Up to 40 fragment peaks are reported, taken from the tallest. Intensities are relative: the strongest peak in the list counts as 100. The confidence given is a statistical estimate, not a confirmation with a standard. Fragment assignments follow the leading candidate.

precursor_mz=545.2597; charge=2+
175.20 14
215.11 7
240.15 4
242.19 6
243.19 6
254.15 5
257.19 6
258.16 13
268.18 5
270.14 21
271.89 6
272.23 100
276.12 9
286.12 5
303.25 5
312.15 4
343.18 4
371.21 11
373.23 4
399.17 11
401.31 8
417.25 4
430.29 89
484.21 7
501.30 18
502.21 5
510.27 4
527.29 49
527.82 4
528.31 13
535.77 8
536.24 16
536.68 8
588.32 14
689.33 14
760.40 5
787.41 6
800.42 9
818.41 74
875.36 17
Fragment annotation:
175.20: y1 +R
272.23: y2 +P
501.30: y4 +ND
588.32: y5 +S
689.33: y6 +T
760.40: y7 +A
875.36: y8 +D
215.11: b2 +LT
401.31: b4 +DA
818.41: b8
254.15: y2-H2O
312.15: b3-H2O
800.42: b8-H2O
373.23: a4
536.24: parent-H2O++
Likeliest peptide: LTDATSNDPR
Match probability: 99%
Chemical formula: C43H72N14O19
Cleavages seen: 7 of 9
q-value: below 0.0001
Protein: ENTH domain-containing protein (AB1Y20_016550, A0AB34ID40)

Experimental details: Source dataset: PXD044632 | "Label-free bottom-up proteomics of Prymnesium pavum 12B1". organism=Prymnesium parvum. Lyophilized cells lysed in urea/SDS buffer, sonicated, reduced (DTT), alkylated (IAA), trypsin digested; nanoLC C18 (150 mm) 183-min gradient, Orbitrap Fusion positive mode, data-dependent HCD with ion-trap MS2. Experimental condition: strain: 12B1; material: lyophilized cell pellet; extract: tryptic peptides (urea/SDS lysate). Cleavage enzyme: trypsin. Spectra from Orbitrap Fusion, fragmentation method CID. Fragment tolerance: 0.5 m/z.